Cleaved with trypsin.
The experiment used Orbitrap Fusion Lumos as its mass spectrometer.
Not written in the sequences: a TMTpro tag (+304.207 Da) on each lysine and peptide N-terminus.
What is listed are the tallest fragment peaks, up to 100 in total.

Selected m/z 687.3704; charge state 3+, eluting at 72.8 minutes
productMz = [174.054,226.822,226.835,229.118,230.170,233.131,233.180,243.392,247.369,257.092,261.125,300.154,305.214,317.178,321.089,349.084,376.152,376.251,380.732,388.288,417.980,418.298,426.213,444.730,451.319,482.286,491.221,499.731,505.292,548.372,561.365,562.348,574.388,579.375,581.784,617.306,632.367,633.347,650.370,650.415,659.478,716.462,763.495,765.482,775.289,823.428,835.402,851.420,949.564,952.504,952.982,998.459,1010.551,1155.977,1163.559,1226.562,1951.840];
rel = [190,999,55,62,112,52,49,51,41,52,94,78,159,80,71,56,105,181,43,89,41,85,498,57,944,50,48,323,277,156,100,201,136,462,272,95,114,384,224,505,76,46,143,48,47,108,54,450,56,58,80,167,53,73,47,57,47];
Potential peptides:
  AEQW[Dioxidation]M[Oxidation]LDALAQK (likely, 75%)
  AEQW[Dioxidation]M[Oxidation]IDALAQK (long shot, 15%)
Matched peaks (best match): LD internal at 229.118 | M[Oxidation]L-CO internal at 233.131 | M[Oxidation]L internal at 261.125 | LDA internal at 300.154 | cleaved tag at 305.214 | M[Oxidation]LD internal at 376.152 | b1 at 376.251 | y1 at 451.319 | b2 at 505.292 | y2-H2O at 561.365 | y2-NH3 at 562.348 | y2 at 579.375 | b3 at 633.347 | y3 at 650.415 | y4 at 763.495 | a4 at 823.428 | b4 at 851.420 | y6 at 949.564 | b5 at 998.459 | b7 at 1226.562